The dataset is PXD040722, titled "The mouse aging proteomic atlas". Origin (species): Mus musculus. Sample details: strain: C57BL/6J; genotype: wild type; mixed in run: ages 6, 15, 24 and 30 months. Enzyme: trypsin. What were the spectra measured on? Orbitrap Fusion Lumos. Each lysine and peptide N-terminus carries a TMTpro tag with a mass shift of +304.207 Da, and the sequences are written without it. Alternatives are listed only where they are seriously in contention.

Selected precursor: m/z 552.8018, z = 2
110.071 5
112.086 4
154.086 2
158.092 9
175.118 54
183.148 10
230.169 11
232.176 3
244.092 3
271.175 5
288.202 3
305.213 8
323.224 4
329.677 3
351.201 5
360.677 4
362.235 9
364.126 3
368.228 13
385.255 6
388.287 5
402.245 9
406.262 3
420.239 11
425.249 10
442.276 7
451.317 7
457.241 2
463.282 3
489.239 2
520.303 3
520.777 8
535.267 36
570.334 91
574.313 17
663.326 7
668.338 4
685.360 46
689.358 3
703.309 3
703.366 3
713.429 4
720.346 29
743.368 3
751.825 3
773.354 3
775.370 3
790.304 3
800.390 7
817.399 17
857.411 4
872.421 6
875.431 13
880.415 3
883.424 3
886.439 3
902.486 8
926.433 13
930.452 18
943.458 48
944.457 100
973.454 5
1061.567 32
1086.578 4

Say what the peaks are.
[(570.334, "y5"), (175.118, "y1"), (685.360, "y6"), (535.267, "b2"), (720.346, "b4"), (817.399, "b5"), (368.228, "y3-NH3"), (420.239, "b1"), (425.249, "y4-NH3"), (158.092, "y1-NH3"), (305.213, "tag ion"), (442.276, "y4"), (663.326, "b3"), (385.255, "y3"), (271.175, "y2-NH3"), (112.086, "R-NH3 immonium"), (668.338, "y6-NH3"), (288.202, "y2"), (244.092, "int DQ")]

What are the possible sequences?
DDQGPIR (99%)